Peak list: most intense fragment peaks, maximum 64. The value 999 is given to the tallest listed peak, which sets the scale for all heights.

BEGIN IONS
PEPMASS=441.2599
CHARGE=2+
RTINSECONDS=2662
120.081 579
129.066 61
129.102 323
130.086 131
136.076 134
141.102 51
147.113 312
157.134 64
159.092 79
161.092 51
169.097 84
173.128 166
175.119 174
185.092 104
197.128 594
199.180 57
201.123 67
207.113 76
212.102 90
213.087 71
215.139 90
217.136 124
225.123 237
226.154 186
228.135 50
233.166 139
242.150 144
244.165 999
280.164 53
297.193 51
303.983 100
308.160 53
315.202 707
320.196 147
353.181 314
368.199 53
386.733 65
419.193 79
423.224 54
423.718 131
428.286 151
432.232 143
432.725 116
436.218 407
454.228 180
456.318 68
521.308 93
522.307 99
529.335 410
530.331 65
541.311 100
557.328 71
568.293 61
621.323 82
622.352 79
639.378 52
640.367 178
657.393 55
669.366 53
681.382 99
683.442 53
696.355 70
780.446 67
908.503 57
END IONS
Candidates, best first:
- [Gln->pyro-Glu]-QLQTLAPK (99%)
Mods: cyclisation to pyroglutamate on the N-terminus
Theoretical neutral mass: 880.5018 Da
Precursor mass error: +3.9 ppm
Intensity explained: 61%
Bonds covered: 6 of 7
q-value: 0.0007
Species: Homo sapiens
Observed mass: 880.505 Da
Peak identities:
129.102 → y(1)-H2O
130.086 → y(1)-NH3
141.102 → int. AP-CO
147.113 → y(1)
169.097 → int. AP
197.128 → a(2)
207.113 → b(2)-H2O
215.139 → int. TL
225.123 → b(2)
226.154 → y(2)-H2O
242.150 → int. LQ
244.165 → y(2)
297.193 → y(3)-H2O
315.202 → y(3)
320.196 → y(6)-H2O(2+)
353.181 → b(3)
428.286 → y(4)
436.218 → b(4)-H2O
454.228 → b(4)
529.335 → y(5)
621.323 → b(6)-NH3
639.378 → y(6)-H2O
640.367 → y(6)-NH3
657.393 → y(6)

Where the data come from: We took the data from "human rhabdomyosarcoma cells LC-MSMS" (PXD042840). The origin of the sample is Homo sapiens. The proteins were cleaved with trypsin. The instrument was Q Exactive HF, and the fragmentation method was HCD.